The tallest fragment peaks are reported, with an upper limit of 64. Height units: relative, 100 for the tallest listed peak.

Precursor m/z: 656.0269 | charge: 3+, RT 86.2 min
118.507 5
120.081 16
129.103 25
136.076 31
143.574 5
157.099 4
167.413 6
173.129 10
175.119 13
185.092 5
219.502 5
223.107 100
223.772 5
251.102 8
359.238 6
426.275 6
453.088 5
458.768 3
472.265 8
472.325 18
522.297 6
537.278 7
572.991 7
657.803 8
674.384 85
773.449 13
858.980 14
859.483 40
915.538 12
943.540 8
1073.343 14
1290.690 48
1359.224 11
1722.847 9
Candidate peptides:
1) SYPSLKPLGSYVSDLLAR | good, 90%
Formula: C90H144N22O27
Calculated mass: 1965.0571 Da
Precursor error: +0.9 ppm
Explained intensity: 60%
Backbone bonds with an ion: 8 of 17
Species: Drosophila melanogaster
Stretches of unproven order: S1-Y2, P3-K6, P7-G9, S10-Y11, S13-D14, L16-A17
Fragment annotation:
Imm-Y	136.076
PS-CO internal	157.099
y1	175.119
PS internal	185.092
a2	223.107
b2	251.102
y3	359.238
b9²⁺	472.265
y4	472.325
y6	674.384
y7	773.449
y12	1290.690

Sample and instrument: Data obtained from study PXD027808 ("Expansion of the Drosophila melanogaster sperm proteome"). Organism(s): Drosophila melanogaster. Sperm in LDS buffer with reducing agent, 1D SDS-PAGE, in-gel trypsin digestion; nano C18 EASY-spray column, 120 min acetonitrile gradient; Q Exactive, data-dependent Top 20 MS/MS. The sample: strain: w1118; material: sperm from seminal vesicles; time: 7 days old; medium: cornmeal medium. Proteins were cut into peptides with trypsin. Data acquired on Q Exactive.